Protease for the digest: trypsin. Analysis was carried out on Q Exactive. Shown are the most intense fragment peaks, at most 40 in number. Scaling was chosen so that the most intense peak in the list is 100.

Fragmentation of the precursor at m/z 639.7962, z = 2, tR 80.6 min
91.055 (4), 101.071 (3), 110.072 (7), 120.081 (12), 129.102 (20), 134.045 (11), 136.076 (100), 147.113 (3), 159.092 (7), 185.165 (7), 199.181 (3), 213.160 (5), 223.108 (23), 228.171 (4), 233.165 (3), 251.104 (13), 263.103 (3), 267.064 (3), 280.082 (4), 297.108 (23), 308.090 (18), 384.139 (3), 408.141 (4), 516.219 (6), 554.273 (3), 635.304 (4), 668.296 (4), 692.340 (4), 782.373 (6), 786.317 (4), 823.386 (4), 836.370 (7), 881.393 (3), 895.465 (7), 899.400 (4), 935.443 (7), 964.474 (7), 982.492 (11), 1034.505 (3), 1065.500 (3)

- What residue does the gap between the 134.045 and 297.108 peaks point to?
  Difference 163.063, in line with tyrosine (Y) (residue mass 163.063).

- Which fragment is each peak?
  y1 134.05 | y2 297.11 | y3 384.14 | b2 228.17 | b5 635.30 | b6 782.37 | b7 895.47 | b8 982.49 | b8-H2O 964.47 | internal SY-CO 223.11 | internal SY 251.10 | internal DF 263.10 | internal YED 408.14 | imm. F 120.08 | imm. Y 136.08

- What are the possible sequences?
  VKYEDFLSYD
Confidence in the match: secure

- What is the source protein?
  Putative lysosomal acid phosphatase (A0A4D5S8C1, Ixodes scapularis), residues 147 to 156 (shared; other genes: 1).

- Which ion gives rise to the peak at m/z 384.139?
  Ion: y3. m/z: 384.139. Corresponds to the last 3 residues (SYD), charge 1+.